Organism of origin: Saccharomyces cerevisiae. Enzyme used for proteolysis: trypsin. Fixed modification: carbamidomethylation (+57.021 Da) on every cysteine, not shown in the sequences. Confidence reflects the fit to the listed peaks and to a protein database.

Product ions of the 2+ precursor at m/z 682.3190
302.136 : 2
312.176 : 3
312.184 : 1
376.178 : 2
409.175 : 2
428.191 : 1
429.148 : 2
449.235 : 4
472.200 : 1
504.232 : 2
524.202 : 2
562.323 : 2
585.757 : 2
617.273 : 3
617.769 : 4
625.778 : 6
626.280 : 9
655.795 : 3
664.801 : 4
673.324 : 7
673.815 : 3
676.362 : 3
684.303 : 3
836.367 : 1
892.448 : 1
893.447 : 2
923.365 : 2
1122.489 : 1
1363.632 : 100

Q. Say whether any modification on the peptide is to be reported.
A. The answer is no.

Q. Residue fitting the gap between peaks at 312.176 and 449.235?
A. A gap of 137.059 fits histidine (H), residue mass 137.059.

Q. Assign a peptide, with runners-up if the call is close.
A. IQDDSENIHHR, probability 0.99

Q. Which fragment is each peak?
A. y2 (312.176); y3 (449.235); b4 (472.200); y8 2+ (504.232); y4 (562.323); y10-NH3 2+ (617.273); y10 2+ (625.778); precursor-H2O 2+ (673.324); precursor-NH3 2+ (673.815); y5 (676.362); y7 (892.448); y9 (1122.489); precursor (1363.632)

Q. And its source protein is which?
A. Major facilitator superfamily domain-containing protein YCR023C (YCR023C, P25351), residues 259 to 269.